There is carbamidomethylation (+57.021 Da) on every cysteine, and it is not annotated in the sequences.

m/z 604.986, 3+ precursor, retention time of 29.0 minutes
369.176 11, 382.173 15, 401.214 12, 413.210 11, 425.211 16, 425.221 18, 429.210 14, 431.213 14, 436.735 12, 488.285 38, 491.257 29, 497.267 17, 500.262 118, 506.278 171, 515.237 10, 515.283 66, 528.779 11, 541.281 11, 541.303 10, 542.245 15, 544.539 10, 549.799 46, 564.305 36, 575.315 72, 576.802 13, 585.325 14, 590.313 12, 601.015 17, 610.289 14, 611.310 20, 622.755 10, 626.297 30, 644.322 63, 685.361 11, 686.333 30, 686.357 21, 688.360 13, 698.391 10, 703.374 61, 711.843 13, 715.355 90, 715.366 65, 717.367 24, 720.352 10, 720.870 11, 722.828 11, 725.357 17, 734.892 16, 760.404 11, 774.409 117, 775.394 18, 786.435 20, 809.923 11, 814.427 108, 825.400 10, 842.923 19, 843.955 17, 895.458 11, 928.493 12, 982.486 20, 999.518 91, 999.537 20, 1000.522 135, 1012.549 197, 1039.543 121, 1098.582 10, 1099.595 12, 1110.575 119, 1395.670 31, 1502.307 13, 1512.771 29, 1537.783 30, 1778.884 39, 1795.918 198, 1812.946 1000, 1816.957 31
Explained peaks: int(QSNV) 429.210 | y4 488.285 | y10-H2O²⁺ 491.257 | b5-H2O 497.267 | y10²⁺ 500.262 | b5 515.283 | y11-NH3²⁺ 541.281 | y11²⁺ 549.799 | y5 575.315 | y12-NH3²⁺ 576.802 | y12²⁺ 585.325 | b13-NH3²⁺ 611.310 | b6 644.322 | y6-H2O 685.361 | y6-NH3 686.357 | y6 703.374 | b15-NH3²⁺ 711.843 | b7 715.366 | b15²⁺ 720.352 | y7 774.409 | a8 786.435 | b8 814.427 | b17-NH3²⁺ 825.400 | y17²⁺ 842.923 | y9 928.493 | y10-NH3 982.486 | y10 999.518 | b11 1039.543 | y11 1098.582 | y11+i 1099.595 | b12 1110.575 | p 1812.946
Likeliest peptide: KGESLEAVAT[Dehydrated]AAQSNVQK
Match confidence: highly likely
Competing matches: nothing close
PTMs: dehydration on T10 | Calculated mass: 1811.9377 Da | Share of listed intensity explained: 62% | Measured neutral mass: 1811.936 Da

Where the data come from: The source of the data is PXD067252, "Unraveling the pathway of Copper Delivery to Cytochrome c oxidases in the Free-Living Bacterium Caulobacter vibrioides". The sample was obtained from Caulobacter vibrioides NA1000. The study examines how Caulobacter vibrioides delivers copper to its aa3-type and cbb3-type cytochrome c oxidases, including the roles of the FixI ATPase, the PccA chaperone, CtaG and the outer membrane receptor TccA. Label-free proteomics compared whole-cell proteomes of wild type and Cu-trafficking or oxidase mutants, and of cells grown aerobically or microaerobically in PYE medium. Sample conditions: strain: NA1000; material: whole cells. The digesting enzyme was trypsin. Instrument: timsTOF Pro.